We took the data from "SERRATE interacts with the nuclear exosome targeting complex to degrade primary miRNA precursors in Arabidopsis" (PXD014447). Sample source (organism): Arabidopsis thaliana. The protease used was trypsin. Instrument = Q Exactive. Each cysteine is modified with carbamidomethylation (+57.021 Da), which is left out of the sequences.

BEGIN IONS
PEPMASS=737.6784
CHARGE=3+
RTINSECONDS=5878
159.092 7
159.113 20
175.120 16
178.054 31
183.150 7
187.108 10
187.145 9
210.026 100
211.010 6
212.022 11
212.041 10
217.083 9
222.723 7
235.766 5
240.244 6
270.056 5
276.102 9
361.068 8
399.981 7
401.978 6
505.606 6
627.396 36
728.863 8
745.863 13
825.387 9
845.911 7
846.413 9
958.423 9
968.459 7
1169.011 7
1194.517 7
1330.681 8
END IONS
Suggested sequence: SGMSSASLCMENTLDPKQVR
Reliability: 0.90
Matched intensity: 25%
Backbone bonds with an ion: 6 of 19
Protein: Subtilisin-like protease SBT1.6 (SBT1.6, O49607)
Protein's organism: Arabidopsis thaliana
Assigned peaks: 175.12 (y1+) | 276.10 (b3+) | 627.40 (y5+) | 745.86 (y12++) | 845.91 (y14++) | 846.41 (y14++ iso1) | 968.46 (y17++) | 1330.68 (y11+)